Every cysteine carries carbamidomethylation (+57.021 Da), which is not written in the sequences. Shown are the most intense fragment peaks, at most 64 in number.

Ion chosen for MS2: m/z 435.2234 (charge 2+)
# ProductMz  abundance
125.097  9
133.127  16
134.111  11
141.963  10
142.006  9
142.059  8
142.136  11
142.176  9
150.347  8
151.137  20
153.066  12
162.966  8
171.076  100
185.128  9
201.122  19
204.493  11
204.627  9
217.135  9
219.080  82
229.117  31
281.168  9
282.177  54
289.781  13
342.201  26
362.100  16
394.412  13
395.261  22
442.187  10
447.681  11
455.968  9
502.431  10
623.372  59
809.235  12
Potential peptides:
1) DMDIIMK(+4.03) (confidence 0.99)
Calculated monoisotopic mass: 868.4336 Da
Error: -1.6 ppm
Backbone bonds with an ion: 5 of 6
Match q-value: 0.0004
Taxon: Homo sapiens
Precursor neutral mass: 868.432 Da
Order not shown by the fragments: D1-M2
Ion assignments: {"219.080": "a2", "623.372": "y5", "282.177": "y2", "342.201": "internal DII", "395.261": "y3", "151.137": "y1", "133.127": "y1-H2O", "362.100": "b3", "134.111": "y1-NH3"}

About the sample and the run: Source organism: Homo sapiens. Experimental condition: strain: HEK293T; material: cells; extract: FLAG pull-down of PP7-tagged RNA. The proteins were cleaved with trypsin. Acquired on Orbitrap Fusion with HCD.